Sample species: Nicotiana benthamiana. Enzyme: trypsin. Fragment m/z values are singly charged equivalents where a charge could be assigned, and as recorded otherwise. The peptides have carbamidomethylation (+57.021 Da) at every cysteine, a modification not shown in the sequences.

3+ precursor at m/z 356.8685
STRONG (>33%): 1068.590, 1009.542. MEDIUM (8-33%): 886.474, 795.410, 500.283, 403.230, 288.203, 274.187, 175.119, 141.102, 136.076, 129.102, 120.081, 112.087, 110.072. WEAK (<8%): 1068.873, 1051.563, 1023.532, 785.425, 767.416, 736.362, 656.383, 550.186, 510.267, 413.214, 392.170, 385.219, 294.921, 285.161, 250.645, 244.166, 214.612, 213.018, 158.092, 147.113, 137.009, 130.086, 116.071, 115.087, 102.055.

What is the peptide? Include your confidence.
#1 [Delta:H(2)C(2)]-RTERPEVR | 90%

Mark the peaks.
ion	m/z
immonium E	102.055
immonium R-NH3	112.087
y1-NH3	158.092
y1	175.119
y4 2+	250.645
y2	274.187
b4 2+	285.161
a3	385.219
y3	403.230
b3	413.214
y4	500.283
y5	656.383
y6-H2O	767.416
y6	785.425
b6	795.410
y7	886.474
precursor	1068.590

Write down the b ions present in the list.
b3, b4 and b6.